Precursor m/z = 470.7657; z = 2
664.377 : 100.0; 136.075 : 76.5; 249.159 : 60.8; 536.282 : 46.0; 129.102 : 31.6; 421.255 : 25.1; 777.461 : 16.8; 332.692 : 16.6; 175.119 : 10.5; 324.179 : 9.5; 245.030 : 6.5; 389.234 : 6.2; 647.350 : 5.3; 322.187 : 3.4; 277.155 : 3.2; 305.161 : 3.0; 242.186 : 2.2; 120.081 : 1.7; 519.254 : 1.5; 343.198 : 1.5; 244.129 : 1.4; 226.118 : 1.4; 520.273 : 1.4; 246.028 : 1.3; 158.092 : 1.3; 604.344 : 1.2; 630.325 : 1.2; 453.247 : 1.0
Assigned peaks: 120.081: imm(F), 136.075: imm(Y), 158.092: y1-NH3, 175.119: y1, 242.186: IK internal, 244.129: KD internal, 249.159: a2, 277.155: b2, 305.161: y2-NH3, 322.187: y2, 324.179: y5-NH3^2, 332.692: y5^2, 343.198: KDV internal, 389.234: y6^2, 421.255: y3, 519.254: y4-NH3, 520.273: b4, 536.282: y4, 647.350: y5-NH3, 664.377: y5, 777.461: y6
Peptide call: YIKDVFR (about even) / YLKDVFR (about even)
The I/L forms fit the peaks equally well.

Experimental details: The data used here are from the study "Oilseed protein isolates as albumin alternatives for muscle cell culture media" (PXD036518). Alkaline extraction (pH 12.5), acid precipitation (pH 4.5), resolubilization at pH 7.2, 3 kDa ultrafiltration; DTT/IAA, S-trap trypsin digestion; nanoLC C18 100-min gradient, Orbitrap Exploris 480 DDA. Sample conditions: organism: Glycine max; material: soybean protein isolate; extract: alkaline extraction, acid precipitation, soluble at pH 7.2, ultrafiltration 3 kDa. Proteins were subjected to digestion with trypsin. Setup: Orbitrap Exploris 480, HCD.